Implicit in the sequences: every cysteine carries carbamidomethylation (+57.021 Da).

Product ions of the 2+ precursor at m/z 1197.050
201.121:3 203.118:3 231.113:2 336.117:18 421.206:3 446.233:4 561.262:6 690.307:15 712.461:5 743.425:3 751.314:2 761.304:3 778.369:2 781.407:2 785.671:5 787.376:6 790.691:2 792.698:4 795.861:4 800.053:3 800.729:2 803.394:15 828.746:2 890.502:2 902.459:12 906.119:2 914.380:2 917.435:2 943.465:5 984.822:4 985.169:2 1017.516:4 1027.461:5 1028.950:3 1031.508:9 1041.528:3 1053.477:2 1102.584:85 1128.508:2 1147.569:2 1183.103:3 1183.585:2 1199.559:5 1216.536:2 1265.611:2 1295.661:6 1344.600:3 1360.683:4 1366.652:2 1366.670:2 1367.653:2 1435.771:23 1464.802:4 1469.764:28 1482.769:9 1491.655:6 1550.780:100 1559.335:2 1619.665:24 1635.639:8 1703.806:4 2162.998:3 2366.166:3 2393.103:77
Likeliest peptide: VMQDYNYITSFEVIEDGQGGK
Chance of being right: 0.99
Modifications: none; Chemical formula: C105H157N25O37S; Monoisotopic mass: 2392.0893 Da; Backbone bonds with an ion: 11 of 20; Organism: Cuniculiplasma divulgatum; Order not fixed by the main ion series: V1-M2, Q3-N6, S10-F11, G17-K21
Peak identities:
201.121 3 ?
203.118 3 a2
231.113 2 b2
336.117 18 ?
421.206 3 ?
446.233 4 y5
561.262 6 y6
690.307 15 y7
712.461 5 ?
743.425 3 ?
751.314 2 b6
761.304 3 ?
778.369 2 ?
781.407 2 ?
785.671 5 ?
787.376 6 ?
790.691 2 ?
792.698 4 ?
795.861 4 ?
800.053 3 ?
800.729 2 ?
803.394 15 y8
828.746 2 ?
890.502 2 ?
902.459 12 y9
906.119 2 ?
914.380 2 b7
917.435 2 ?
943.465 5 ?
984.822 4 ?
985.169 2 ?
1017.516 4 ?
1027.461 5 b8
1028.950 3 ?
1031.508 9 y10
1041.528 3 ?
1053.477 2 ?
1102.584 85 ?
1128.508 2 b9
1147.569 2 ?
1183.103 3 ?
1183.585 2 ?
1199.559 5 ?
1216.536 2 ?
1265.611 2 y12
1295.661 6 ?
1344.600 3 b11-H2O
1360.683 4 ?
1366.652 2 y13
1366.670 2 ?
1367.653 2 y13 iso1
1435.771 23 ?
1464.802 4 ?
1469.764 28 ?
1482.769 9 ?
1491.655 6 b12
1550.780 100 ?
1559.335 2 ?
1619.665 24 ?
1635.639 8 ?
1703.806 4 b14
2162.998 3 y19
2366.166 3 ?
2393.103 77 precursor

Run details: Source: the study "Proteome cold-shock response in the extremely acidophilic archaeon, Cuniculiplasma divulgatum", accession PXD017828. Sample origin: Cuniculiplasma divulgatum. The sample: strain: S5 (JCM 30642T); material: cells; medium: modified DSMZ medium 88. Proteolytic enzyme: trypsin.